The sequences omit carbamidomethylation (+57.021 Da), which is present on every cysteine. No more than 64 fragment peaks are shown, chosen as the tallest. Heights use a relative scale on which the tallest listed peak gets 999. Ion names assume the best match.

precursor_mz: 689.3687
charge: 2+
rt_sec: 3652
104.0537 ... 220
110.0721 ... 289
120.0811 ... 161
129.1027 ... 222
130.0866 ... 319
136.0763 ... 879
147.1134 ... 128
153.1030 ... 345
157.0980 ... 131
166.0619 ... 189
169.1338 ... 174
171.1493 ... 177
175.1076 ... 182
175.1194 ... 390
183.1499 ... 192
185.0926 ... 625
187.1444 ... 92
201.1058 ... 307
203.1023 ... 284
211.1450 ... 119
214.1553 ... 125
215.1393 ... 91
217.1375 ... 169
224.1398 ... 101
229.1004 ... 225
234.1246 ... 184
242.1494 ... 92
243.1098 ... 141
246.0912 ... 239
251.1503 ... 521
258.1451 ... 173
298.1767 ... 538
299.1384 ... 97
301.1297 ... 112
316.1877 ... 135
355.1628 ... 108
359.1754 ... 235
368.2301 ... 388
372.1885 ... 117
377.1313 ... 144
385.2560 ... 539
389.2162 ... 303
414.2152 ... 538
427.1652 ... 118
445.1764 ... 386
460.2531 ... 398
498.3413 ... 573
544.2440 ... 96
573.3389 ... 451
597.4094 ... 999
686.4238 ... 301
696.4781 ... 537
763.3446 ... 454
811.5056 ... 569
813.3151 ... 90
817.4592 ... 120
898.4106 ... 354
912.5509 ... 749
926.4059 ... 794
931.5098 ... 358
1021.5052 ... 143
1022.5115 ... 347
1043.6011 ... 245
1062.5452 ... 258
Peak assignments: {"immonium M": 104.05, "y1-H2O": 129.10, "y1-NH3": 130.09, "y1": 147.11, "a2": 175.11, "b2-H2O": 185.09, "b2": 203.10, "y2-NH3": 258.15, "b3-H2O": 298.18, "b3": 316.19, "internal LMN": 359.18, "y3-NH3": 372.19, "internal MNM": 377.13, "y3": 389.22, "y4": 460.25, "b5-NH3": 544.24, "y5": 573.34, "y6": 686.42, "y7": 817.46, "y8": 931.51, "y9": 1062.55}
Call: TTLMNMILANQK (prob. 99%)
Modified residues: none; Calculated monoisotopic mass: 1376.7156 Da; Precursor mass error: +5.3 ppm; Explained intensity: 29%; Bonds covered: 9 of 11; Precursor neutral mass: 1376.723 Da

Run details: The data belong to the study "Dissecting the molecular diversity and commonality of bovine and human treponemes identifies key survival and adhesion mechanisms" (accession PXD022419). Conditions of this sample: material: cell pellet. Peptides were produced with trypsin as the protease. Data were collected on Q Exactive.